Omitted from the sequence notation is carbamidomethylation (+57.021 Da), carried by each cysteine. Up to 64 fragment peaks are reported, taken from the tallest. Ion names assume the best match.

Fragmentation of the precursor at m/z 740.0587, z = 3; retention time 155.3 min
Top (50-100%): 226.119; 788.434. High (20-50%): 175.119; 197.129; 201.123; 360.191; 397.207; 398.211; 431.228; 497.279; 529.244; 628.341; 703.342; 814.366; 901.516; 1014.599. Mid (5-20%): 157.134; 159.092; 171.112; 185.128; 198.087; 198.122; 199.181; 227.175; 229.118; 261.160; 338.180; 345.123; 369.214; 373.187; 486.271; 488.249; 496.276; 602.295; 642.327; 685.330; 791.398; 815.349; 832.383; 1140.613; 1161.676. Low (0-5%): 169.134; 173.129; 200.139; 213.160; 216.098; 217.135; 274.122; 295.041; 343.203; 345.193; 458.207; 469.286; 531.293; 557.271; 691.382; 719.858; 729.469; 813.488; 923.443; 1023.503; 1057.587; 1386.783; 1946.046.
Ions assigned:
691.382 y6
788.434 y7
901.516 y8
1014.599 y9
1161.676 y10
1386.783 y12
197.129 b2
360.191 b3
431.228 b4
488.249 b5
602.295 b6
703.342 b7
832.383 b8
685.330 b7-H2O
814.366 b8-H2O
815.349 b8-NH3
169.134 a2
157.134 int(IA-CO)
185.128 int(IA)
198.087 int(NT-H2O)
198.122 int(PQ-CO)
199.181 int(II-CO)
216.098 int(NT)
226.119 int(PQ)
227.175 int(II)
261.160 int(FI)
274.122 int(CI)
345.123 int(PSC)
373.187 int(PQF)
458.207 int(IPSC)
486.271 int(PQFI)
529.244 int(PSCIA)
642.327 int(PSCIAI)
Best hit: [Delta:H(2)C(2)]-LGYAGNTEPQFIIPSCIAIK
ID confidence: 90%
Runners-up: n/a
Modified residues: an acetaldehyde adduct on the N-terminus | Share of listed intensity explained: 62% | Backbone bonds with an ion: 12 of 19 | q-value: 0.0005 | Protein match: Actin-related protein 3 (Actr3, Q99JY9) | Protein's organism: Mus musculus | Stretches of unproven order: L1-G2, P9-Q10, S15-K20

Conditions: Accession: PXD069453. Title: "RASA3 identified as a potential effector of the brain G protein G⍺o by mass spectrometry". Sample organism: Mus musculus. Sample conditions: material: whole brain lysate immunoprecipitate; treatment: anti-Gαo IP, GDP; dose: 100 µM nucleotide; extract: gel plug in-gel tryptic digest. Proteolysis: trypsin. Instrument: Q Exactive Plus, HCD.